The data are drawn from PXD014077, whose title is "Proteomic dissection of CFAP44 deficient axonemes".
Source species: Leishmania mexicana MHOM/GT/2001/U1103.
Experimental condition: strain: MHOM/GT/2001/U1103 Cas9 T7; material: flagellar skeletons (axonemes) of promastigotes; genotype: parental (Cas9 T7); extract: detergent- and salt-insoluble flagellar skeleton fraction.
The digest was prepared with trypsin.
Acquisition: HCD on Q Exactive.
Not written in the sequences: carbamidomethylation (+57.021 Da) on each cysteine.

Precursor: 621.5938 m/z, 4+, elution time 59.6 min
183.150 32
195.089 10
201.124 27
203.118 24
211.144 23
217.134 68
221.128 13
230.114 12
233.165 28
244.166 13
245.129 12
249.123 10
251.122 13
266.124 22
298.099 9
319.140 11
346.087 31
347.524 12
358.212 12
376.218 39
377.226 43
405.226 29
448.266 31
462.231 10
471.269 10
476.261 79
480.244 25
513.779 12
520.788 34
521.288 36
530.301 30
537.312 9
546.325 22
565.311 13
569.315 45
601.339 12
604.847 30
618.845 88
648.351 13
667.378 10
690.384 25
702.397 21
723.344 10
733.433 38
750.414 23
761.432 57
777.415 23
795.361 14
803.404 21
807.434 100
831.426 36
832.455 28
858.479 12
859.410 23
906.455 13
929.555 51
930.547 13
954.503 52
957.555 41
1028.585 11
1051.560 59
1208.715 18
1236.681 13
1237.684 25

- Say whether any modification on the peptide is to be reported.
  No modifications to list.

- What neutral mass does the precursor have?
  The calculation (m/z − 1.00728) × 4 returns 2482.346 Da.

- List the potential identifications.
  PLGHAPVPRDPVPVPFGGFGITQK (99%)

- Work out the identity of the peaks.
  - 183.150: a2
- 195.089: internal-GH
- 203.118: b4²⁺
- 211.144: b2
- 217.134: internal-PF-CO
- 230.114: internal-TQ
- 245.129: internal-PF
- 266.124: internal-GHA
- 319.140: internal-GGFG
- 347.524: b10³⁺
- 358.212: y3-H2O
- 376.218: y3
- 377.226: a4
- 405.226: b4
- 448.266: a5
- 476.261: b5
- 520.788: b10²⁺
- 521.288: b10²⁺ M+1
- 546.325: y5
- 565.311: internal-PVPRD
- 569.315: b11²⁺
- 618.845: b12²⁺
- 667.378: b13²⁺
- 750.414: y7
- 807.434: y8
- 858.479: b17-H2O²⁺
- 954.503: y9
- 1051.560: y10
- 1236.681: b12

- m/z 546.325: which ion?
  m/z 546.325 is due to y5, that is, the last 5 residues (GITQK), charge 1+.

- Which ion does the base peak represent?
  Assignment for m/z 807.434: y8, i.e. the last 8 residues (GGFGITQK), charge 1+.

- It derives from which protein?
  EFHB C-terminal EF-hand domain-containing protein (LMXM_36_3330, E9ATB2), residues 123 to 146.